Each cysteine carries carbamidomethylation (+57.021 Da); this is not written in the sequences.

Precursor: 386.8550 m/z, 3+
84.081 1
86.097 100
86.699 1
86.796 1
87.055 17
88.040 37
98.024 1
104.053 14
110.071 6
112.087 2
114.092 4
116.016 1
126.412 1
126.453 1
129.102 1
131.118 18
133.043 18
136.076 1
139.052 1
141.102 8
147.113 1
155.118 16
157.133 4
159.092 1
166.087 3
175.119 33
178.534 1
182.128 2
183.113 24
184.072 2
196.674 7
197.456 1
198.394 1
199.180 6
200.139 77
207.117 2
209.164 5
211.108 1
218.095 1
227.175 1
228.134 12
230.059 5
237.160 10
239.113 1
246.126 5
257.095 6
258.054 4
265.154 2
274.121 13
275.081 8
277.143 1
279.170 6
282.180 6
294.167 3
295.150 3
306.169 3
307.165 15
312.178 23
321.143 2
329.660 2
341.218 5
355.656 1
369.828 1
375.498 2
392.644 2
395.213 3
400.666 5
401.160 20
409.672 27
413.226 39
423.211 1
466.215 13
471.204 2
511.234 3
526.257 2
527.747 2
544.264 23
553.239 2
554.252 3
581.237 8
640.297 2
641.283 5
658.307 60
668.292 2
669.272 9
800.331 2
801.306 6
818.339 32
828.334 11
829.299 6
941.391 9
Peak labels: 86.097 -> imm L/I, 87.055 -> a1, 104.053 -> imm M, 110.071 -> imm H, 112.087 -> imm R-NH3, 133.043 -> imm C(cam), 175.119 -> y1, 199.180 -> internal-LL-CO, 200.139 -> a2, 207.117 -> y3 2+, 211.108 -> b2-NH3, 227.175 -> internal-LL, 228.134 -> b2, 239.113 -> internal-TH, 246.126 -> internal-LC-CO, 274.121 -> internal-LC, 275.081 -> internal-CN, 294.167 -> y2-H2O, 295.150 -> y2-NH3, 312.178 -> y2, 321.143 -> y5-NH3 2+, 329.660 -> y5 2+, 341.218 -> b3, 395.213 -> y3-H2O, 400.666 -> y6-H2O 2+, 401.160 -> y6-NH3 2+, 409.672 -> y6 2+, 413.226 -> y3, 466.215 -> y7 2+, 526.257 -> y4-H2O, 544.264 -> y4, 640.297 -> y5-H2O, 641.283 -> y5-NH3, 658.307 -> y5, 800.331 -> y6-H2O, 801.306 -> y6-NH3, 818.339 -> y6
Candidate: NLLCNMTHR
Est. probability: 99%
Alternatives: -
Modified residues: only the fixed ones; Molecular formula: C46H79N17O14S2; Calculated mass: 1157.5434 Da; Explained intensity: 69%; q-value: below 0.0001; From protein: Glutamate synthase [NADH] (SMACR_02431, A0A8S8ZNE8); Protein positions: 76-84; Order taken from the database: N1-L2

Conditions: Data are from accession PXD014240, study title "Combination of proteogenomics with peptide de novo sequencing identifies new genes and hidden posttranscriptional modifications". The sample analysed here came from Sordaria macrospora. Sample conditions: strain: R19027 (wild type); genotype: wild type; genome: PRJNA391581; material: mycelium; time: 7 days; medium: BMM liquid medium; method: trypsin digestion, pH 8. Proteolysis was carried out with trypsin.